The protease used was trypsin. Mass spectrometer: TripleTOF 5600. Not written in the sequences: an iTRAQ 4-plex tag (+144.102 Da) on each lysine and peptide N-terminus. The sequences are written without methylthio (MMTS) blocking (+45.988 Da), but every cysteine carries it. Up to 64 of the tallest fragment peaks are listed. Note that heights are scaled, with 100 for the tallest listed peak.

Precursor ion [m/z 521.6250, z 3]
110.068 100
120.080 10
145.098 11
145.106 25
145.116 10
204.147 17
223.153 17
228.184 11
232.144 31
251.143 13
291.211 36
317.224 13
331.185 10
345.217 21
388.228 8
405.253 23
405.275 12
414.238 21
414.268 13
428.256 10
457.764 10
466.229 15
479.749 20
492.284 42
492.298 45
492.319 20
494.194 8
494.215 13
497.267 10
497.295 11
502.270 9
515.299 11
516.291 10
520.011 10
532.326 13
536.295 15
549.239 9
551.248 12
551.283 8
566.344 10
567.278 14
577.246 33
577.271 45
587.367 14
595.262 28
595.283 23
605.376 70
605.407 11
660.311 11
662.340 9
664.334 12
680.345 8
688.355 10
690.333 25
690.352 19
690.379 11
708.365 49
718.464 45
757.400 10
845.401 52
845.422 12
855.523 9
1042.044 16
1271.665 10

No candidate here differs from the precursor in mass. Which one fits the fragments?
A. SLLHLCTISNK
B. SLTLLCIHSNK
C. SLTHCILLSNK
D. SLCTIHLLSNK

Best fit: D

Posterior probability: 99%
Identified fragments: 204.147 is a1 | 232.144 is b1 | 291.211 is y1 | 388.228 is y2-NH3 | 405.253 is y2 | 428.256 is y6++ | 466.229 is a3 | 479.749 is b7++ | 492.284 is y3 | 494.215 is b3 | 536.295 is b8++ | 567.278 is a4 | 587.367 is y4-H2O | 595.262 is b4 | 605.376 is y4 | 690.352 is b5-H2O | 708.365 is b5 | 718.464 is y5 | 845.422 is b6 | 855.523 is y6